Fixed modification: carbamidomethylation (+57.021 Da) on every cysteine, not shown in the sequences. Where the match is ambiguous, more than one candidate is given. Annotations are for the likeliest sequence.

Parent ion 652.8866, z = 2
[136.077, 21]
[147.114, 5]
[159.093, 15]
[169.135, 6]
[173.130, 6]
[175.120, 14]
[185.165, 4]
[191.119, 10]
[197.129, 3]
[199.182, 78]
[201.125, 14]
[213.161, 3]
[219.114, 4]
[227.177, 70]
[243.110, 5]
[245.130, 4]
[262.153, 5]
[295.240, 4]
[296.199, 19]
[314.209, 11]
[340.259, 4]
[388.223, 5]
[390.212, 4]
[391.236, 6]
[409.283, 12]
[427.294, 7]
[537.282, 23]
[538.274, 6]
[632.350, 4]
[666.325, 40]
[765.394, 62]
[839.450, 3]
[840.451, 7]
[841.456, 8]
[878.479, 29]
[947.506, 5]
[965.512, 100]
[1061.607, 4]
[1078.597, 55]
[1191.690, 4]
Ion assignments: 175.120 y1, 262.153 y2, 390.212 y3, 537.282 y4, 666.325 y5, 765.394 y6, 878.479 y7, 965.512 y8, 1078.597 y9, 1191.690 y10, 227.177 b2, 340.259 b3, 427.294 b4, 947.506 y8-H2O, 409.283 b4-H2O, 199.182 a2, 173.130 int IS-CO, 185.165 int LV-CO, 201.125 int IS, 213.161 int LV, 296.199 int LIS-H2O, 314.209 int LIS
Top hit: LLISLVEFQSR
How sure: firm, 99%
Modified residues: none; Chemical formula: C60H101N15O17; Matched intensity: 83%; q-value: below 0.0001; Organism: Bombyx mori; Stretches of unproven order: none

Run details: Sample from Bombyx mori. Experimental condition: material: whole animal; time: egg, freshly laid (white); stage: egg. Protein digestion was performed with trypsin. Spectra were acquired by HCD fragmentation; the instrument was Orbitrap Exploris 480.